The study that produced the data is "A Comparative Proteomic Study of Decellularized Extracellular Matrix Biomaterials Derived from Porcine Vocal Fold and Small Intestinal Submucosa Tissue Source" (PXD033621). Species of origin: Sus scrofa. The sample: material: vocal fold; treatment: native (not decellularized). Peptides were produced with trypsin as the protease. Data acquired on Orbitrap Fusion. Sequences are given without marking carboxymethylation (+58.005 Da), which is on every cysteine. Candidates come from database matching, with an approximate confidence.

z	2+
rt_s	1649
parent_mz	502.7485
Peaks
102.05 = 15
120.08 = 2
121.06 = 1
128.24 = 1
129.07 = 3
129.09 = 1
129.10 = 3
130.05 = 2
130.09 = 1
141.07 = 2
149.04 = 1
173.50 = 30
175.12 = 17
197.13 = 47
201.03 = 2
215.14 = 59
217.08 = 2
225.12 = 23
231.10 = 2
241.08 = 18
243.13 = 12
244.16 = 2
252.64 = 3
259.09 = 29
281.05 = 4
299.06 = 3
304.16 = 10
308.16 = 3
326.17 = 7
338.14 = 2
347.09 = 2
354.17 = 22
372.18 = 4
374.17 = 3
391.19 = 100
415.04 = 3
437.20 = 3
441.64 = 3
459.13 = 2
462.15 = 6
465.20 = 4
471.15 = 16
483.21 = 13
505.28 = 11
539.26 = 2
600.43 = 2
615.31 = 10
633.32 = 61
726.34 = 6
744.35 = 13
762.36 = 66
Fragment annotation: 391.19 = y3, 762.36 = y6, 633.32 = y5, 215.14 = a2, 259.09 = internal-EE, 225.12 = b2-H2O, 354.17 = b3-H2O, 241.08 = internal-EE-H2O, 175.12 = y1, 102.05 = a1, 744.35 = y6-H2O, 483.21 = b4-H2O, 243.13 = b2, 615.31 = y5-H2O, 304.16 = y2, 372.18 = b3, 308.16 = y5-H2O²⁺, 374.17 = y3-NH3, 252.64 = y4²⁺, 217.08 = internal-SE, 231.10 = internal-EE-CO
Likeliest peptide: ELEEISER (50%); alternatively ELEELSER (50%)
Mass alone cannot separate the I and L versions.
Neutral mass: 1003.482 Da